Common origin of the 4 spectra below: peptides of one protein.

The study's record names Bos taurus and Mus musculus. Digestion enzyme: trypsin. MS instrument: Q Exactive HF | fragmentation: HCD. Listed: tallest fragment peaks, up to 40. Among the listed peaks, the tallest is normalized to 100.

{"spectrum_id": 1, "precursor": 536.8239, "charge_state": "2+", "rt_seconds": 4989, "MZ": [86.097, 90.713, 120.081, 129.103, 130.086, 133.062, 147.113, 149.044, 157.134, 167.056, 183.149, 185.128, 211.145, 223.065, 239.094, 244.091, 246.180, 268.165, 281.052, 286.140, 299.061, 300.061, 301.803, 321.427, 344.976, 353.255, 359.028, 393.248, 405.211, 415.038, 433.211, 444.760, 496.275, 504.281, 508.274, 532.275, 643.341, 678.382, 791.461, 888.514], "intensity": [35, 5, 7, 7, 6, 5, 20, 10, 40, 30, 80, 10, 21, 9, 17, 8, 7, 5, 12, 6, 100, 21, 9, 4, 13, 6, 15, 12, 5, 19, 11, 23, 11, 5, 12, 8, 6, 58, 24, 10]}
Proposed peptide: ALPIGIDFVK
Estimated confidence: 0.99
Peak labels:
m/z 86.10: imm. L/I
m/z 120.08: imm. F
m/z 129.10: y1-H2O
m/z 130.09: y1-NH3
m/z 147.11: y1
m/z 157.13: a2
m/z 185.13: b2
m/z 246.18: y2
m/z 268.17: internal-PIG
m/z 286.14: internal-GID
m/z 393.25: y3
m/z 444.76: y8^2
m/z 496.28: internal-PIGID
m/z 508.27: y4
m/z 643.34: internal-PIGIDF
m/z 678.38: y6
m/z 791.46: y7
m/z 888.51: y8

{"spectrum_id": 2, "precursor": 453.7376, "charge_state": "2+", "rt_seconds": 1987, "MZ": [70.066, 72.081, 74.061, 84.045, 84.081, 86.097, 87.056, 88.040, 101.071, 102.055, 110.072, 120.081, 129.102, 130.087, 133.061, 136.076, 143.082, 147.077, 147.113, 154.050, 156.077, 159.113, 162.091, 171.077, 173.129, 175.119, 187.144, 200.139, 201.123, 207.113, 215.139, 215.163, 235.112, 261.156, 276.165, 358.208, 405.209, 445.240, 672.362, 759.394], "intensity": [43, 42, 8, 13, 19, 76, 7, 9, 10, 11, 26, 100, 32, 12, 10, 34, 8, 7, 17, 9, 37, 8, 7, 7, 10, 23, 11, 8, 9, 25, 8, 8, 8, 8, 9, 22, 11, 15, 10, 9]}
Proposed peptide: FSVQSPNK
Estimated confidence: 0.99
Peak labels:
m/z 70.07: imm. P
m/z 72.08: imm. V
m/z 84.05: imm. Q-NH3
m/z 84.08: imm. K-NH3
m/z 87.06: imm. N
m/z 101.07: imm. Q
m/z 120.08: imm. F
m/z 129.10: y1-H2O
m/z 130.09: y1-NH3
m/z 147.11: y1
m/z 207.11: a2
m/z 235.11: b2
m/z 261.16: y2
m/z 358.21: y3
m/z 445.24: y4
m/z 672.36: y6
m/z 759.39: y7

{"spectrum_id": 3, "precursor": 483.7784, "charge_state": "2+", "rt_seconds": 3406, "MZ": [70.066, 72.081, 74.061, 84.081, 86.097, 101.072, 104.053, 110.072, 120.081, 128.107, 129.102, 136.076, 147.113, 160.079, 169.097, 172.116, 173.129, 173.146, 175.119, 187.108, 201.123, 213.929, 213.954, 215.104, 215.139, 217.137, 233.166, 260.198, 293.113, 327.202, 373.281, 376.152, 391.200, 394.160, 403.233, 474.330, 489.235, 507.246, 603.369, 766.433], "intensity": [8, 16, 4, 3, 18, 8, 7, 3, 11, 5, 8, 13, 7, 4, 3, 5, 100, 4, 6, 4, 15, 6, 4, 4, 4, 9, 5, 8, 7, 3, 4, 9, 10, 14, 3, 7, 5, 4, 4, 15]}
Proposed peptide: TVYETLLK
Estimated confidence: 0.99
Peak labels:
m/z 72.08: imm. V
m/z 74.06: a1
m/z 84.08: imm. K-NH3
m/z 86.10: imm. L/I
m/z 129.10: y1-H2O
m/z 136.08: imm. Y
m/z 147.11: y1
m/z 173.13: a2
m/z 201.12: b2
m/z 215.14: internal-TL
m/z 260.20: y2
m/z 293.11: internal-YE
m/z 373.28: y3
m/z 376.15: internal-YET-H2O
m/z 394.16: internal-YET
m/z 474.33: y4
m/z 507.25: internal-YETL
m/z 603.37: y5
m/z 766.43: y6

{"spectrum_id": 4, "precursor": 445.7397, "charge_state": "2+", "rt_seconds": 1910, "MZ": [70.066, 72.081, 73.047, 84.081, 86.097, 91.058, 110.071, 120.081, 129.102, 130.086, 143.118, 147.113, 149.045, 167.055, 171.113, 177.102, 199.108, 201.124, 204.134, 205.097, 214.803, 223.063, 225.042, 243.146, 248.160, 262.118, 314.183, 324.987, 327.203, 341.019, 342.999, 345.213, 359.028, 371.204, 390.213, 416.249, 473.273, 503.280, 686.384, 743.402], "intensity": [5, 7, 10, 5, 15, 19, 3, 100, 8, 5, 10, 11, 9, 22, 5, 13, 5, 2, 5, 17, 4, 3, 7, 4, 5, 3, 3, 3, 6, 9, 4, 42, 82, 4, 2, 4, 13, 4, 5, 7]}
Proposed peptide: FGGGVGAPTK
Estimated confidence: 0.99
Peak labels:
m/z 70.07: imm. P
m/z 72.08: imm. V
m/z 84.08: imm. K-NH3
m/z 120.08: imm. F
m/z 129.10: y1-H2O
m/z 130.09: y1-NH3
m/z 147.11: y1
m/z 171.11: internal-PT-CO
m/z 177.10: a2
m/z 199.11: internal-PT
m/z 205.10: b2
m/z 248.16: y2
m/z 262.12: b3
m/z 327.20: y3-H2O
m/z 345.21: y3
m/z 416.25: y4
m/z 473.27: y5
m/z 686.38: y8
m/z 743.40: y9

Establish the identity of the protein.
WD repeat domain 17 (Wdr17, E9Q271, Mus musculus).

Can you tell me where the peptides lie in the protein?
FSVQSPNK (329-336), FGGGVGAPTK (806-815), ALPIGIDFVK (1111-1120), TVYETLLK (1238-1245).

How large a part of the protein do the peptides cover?
36 of 1322 residues (3%).